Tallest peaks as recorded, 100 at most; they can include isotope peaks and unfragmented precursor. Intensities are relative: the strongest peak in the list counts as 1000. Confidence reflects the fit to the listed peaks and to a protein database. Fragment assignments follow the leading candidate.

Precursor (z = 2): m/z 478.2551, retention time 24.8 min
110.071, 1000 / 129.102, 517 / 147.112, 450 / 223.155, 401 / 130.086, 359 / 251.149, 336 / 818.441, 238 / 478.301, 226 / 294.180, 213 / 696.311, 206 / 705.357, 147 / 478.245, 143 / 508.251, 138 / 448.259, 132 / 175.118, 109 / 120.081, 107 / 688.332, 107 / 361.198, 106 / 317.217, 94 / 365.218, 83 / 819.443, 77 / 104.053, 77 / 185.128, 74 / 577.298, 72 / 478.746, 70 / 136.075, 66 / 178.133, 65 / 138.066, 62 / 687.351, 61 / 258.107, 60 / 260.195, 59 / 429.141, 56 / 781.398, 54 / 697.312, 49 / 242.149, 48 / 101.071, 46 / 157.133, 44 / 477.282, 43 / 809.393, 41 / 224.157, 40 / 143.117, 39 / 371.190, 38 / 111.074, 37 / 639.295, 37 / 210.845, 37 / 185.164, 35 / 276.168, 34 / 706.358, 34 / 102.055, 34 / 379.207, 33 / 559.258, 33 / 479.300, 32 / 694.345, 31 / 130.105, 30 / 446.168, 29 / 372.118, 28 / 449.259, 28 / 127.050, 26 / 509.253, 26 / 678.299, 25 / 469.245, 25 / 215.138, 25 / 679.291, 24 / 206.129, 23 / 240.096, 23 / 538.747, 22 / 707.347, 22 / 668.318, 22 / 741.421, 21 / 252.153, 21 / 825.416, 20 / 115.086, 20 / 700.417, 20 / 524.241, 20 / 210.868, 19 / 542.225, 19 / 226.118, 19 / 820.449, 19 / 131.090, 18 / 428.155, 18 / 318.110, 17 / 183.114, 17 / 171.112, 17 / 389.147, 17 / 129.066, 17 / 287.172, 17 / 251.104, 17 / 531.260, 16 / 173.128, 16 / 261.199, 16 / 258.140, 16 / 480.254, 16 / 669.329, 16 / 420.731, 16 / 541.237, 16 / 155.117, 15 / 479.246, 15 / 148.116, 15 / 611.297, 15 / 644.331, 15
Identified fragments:
101.071: Q immonium
102.055: E immonium
104.053: M immonium
110.071: H immonium
111.074: H immonium isotope
129.102: y1-H2O
130.086: y1-NH3
130.105: y1-H2O isotope
131.090: y1-NH3 isotope
143.117: int. GL-CO
147.112: y1
148.116: y1 isotope
171.112: int. GL
223.155: a2
224.157: a2 isotope
240.096: int. QE-H2O
242.149: int. LQ
251.149: b2
252.153: b2 isotope
258.107: int. QE
260.195: y2
261.199: y2 isotope
317.217: y3
318.110: int. EMG
361.198: b3-H2O
371.190: int. LQE
379.207: b3
389.147: int. QEM
446.168: int. QEMG
448.259: y4
449.259: y4 isotope
469.245: precursor-H2O++
480.254: a4
508.251: b4
509.253: b4 isotope
577.298: y5
611.297: a5
639.295: b5
668.318: a6
678.299: b6-H2O
687.351: y6-H2O
688.332: y6-NH3
696.311: b6
697.312: b6 isotope
705.357: y6
706.358: y6 isotope
781.398: a7
809.393: b7
818.441: y7
819.443: y7 isotope
820.449: y7 2nd isotope
Interpretation: HLQEMGLK
Probability correct: 0.99
Alternative assignments: none found
PTMs: none | Molecular formula: C41H70N12O12S | Theoretical neutral mass: 954.4957 Da | Precursor error: -0.0 ppm | From protein: Alanine--glyoxylate aminotransferase (Agxt, O35423) | Location: 323-330 | Organism: Mus musculus | Observed mass: 954.496 Da

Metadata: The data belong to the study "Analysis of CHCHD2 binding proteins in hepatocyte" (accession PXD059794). Sample origin: Mus musculus. Conditions of this sample: material: primary hepatocytes; genotype: overexpression of human CHCHD2 (adenovirus); extract: co-immunoprecipitation eluate. The protease used was trypsin. Instrument: Q Exactive HF.